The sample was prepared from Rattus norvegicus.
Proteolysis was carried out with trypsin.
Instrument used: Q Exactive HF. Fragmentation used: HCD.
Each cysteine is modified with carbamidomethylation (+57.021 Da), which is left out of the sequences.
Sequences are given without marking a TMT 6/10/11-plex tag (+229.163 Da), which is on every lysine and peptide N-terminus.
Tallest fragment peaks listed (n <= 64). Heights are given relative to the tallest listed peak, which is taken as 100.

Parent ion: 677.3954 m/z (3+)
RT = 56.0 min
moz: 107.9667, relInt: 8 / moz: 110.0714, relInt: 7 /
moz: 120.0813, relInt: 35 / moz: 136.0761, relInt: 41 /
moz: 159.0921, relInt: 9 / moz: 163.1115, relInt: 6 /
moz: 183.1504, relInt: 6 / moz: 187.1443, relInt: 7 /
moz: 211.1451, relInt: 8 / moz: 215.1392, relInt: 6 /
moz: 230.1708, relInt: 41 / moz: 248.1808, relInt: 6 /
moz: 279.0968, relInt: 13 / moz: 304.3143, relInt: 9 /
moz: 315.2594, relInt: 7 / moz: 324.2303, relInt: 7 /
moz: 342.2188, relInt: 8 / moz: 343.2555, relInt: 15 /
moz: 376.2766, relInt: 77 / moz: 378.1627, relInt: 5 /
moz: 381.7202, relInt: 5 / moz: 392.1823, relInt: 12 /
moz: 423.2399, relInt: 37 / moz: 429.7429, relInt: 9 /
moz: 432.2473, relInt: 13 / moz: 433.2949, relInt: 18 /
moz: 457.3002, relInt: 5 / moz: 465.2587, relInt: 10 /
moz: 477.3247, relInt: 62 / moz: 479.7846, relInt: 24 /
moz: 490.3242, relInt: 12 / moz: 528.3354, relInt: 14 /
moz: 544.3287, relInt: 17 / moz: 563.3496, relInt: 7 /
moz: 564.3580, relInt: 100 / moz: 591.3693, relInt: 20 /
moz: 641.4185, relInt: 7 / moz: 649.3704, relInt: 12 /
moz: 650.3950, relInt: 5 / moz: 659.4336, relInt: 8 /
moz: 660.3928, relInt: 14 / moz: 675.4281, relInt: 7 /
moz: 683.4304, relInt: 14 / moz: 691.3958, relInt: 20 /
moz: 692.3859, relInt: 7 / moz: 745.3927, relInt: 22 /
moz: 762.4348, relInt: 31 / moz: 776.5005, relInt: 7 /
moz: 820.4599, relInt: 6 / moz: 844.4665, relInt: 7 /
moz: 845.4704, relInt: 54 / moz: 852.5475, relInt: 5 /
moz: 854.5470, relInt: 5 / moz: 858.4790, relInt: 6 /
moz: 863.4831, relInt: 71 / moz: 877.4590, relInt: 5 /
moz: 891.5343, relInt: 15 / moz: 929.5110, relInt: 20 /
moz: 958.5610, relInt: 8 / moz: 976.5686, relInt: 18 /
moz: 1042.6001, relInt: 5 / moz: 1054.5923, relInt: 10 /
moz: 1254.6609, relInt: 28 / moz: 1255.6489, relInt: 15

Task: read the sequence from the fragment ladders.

Precursor m/z 677.3954 at 3+ works out to 2029.164 Da neutral mass.

y series, read from the C-terminus, starting from water plus a proton (19.018):
y1 376.2766: +357.2588 = K(+229.16)
y2 477.3247: +101.0481 = T
y3 564.3580: +87.0333 = S
y5 776.5005: +212.1425 = a gap that fits L/I + V (order open)
y6 891.5343: +115.0338 = D
y7 1054.5923: +163.0580 = Y
Subtracting the last y ion from MH+: 975.58 = a gap (residues unknown)

b ions, from the N-terminus, starting at a proton (1.007):
b2 457.3002: +456.2929 = a gap that fits A + R, or L/I + N, or Q + V, after taking off the terminal +229.16 (order open)
b3 544.3287: +87.0285 = S
b4 691.3958: +147.0671 = F
b5 762.4348: +71.0390 = A
b6 863.4831: +101.0483 = T
b7 976.5686: +113.0855 = L/I
b9 1254.6609: +278.0923 = a gap that fits D + Y, or F + M, or M + M(+15.99) (order open)

So far the sequence reads <gap 456.2929>SFATLYD<gap 212.1425>STK, with masses in place of the unread parts. Read L as L or I.

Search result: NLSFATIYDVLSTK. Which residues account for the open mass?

(tmt)-NL accounts for the 456.2929 gap (calc. 456.290).
VL accounts for the 212.1425 gap (calc. 212.152).
Peptide mass: 2029.150 Da (calculated).

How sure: good, 95%
Assignments: y1 (376.2766), y2 (477.3247), y3 (564.3580), y5 (776.5005), y6 (891.5343), y7 (1054.5923), b2 (457.3002), b3 (544.3287), b4 (691.3958), b5 (762.4348), b6 (863.4831), b7 (976.5686), b9 (1254.6609), y4-18 (659.4336), b6-18 (845.4704), b7-18 (958.5610), int TI-28 (187.1443), int TI (215.1392), int YD (279.0968), int IYD (392.1823), imm(F) (120.0813), imm(Y) (136.0761), intact tag (230.1708)